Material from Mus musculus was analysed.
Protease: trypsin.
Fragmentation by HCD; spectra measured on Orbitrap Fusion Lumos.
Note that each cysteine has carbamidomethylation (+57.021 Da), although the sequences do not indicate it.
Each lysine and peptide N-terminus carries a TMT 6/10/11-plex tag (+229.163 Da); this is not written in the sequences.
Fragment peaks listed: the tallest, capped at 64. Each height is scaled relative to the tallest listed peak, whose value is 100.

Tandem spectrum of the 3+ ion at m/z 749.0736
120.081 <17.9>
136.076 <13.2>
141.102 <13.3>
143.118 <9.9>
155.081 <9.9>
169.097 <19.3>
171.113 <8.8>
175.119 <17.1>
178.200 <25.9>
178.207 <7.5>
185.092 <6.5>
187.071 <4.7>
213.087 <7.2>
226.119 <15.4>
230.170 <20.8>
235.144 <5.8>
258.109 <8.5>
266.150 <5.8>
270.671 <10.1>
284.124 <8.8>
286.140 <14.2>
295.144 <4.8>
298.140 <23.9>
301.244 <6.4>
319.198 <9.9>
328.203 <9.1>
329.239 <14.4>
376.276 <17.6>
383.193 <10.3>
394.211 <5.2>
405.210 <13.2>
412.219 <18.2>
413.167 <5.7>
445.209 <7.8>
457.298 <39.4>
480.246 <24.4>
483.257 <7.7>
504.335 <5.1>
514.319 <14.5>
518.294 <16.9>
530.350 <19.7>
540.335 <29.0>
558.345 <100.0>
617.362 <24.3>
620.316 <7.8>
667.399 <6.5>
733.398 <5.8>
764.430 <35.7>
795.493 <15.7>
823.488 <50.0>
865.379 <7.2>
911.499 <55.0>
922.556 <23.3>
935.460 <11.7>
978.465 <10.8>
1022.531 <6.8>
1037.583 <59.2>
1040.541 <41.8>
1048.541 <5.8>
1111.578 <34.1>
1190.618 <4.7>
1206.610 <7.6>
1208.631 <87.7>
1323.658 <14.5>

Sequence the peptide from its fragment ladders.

In neutral form, the 3+ precursor at m/z 749.0736 has a mass of 2244.199 Da.

Here is the y series, read from the C-terminus and starting from water plus a proton (19.018):
y1 175.119: +156.101 = R
y3 405.210: +230.091 = a gap consistent with E + T, or M + V
y4 518.294: +113.084 = L/I
y5 617.362: +99.068 = V
y6 764.430: +147.068 = F
y7 911.499: +147.069 = F
y8 1040.541: +129.042 = E
y9 1111.578: +71.037 = A
y10 1208.631: +97.053 = P
y11 1323.658: +115.027 = D
Gap from the last y ion to MH+: 921.55 = a gap of unknown composition

We read the b series from the N-terminus, starting from a proton (1.007):
b1 329.239: +328.232 = V with the terminal +229.16
b2 457.298: +128.059 = Q
b3 558.345: +101.047 = T
b(n) 823.488: +265.143 = a gap of unknown composition
b(n) 922.556: +99.068 = V
b(n) 1037.583: +115.027 = D

These steps get as far as VQT[265.143 Da]VDPAEFFVL[230.091 Da]R, leaving the gaps open. I and L are not distinguished.

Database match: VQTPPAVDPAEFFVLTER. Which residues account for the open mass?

The gap of 265.143 is PPA, calculated 265.143.
The gap of 230.091 is TE, calculated 230.090.
Calculated mass 2244.199 Da; observed 2244.199 Da.

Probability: 99%
Assigned peaks:
- Imm-F, 120.081
- internal PA-CO, 141.102
- internal AV-CO, 143.118
- internal PA, 169.097
- internal AV, 171.113
- y1, 175.119
- internal DP-CO, 185.092
- internal DP, 213.087
- intact tag, 230.170
- internal PPA, 266.150
- internal DPA, 284.124
- internal AVD, 286.140
- internal FF, 295.144
- internal PAE, 298.140
- a1, 301.244
- b1, 329.239
- internal PAVD, 383.193
- internal FFV, 394.211
- y3, 405.210
- internal DPAE, 413.167
- internal PAEF, 445.209
- b2, 457.298
- internal PPAVD, 480.246
- y4, 518.294
- a3, 530.350
- b3-H2O, 540.335
- b3, 558.345
- y5, 617.362
- y6, 764.430
- a6, 795.493
- b6, 823.488
- y7, 911.499
- b7, 922.556
- y8-H2O, 1022.531
- b8, 1037.583
- y8, 1040.541
- y9, 1111.578
- y10-H2O, 1190.618
- y10, 1208.631
- y11, 1323.658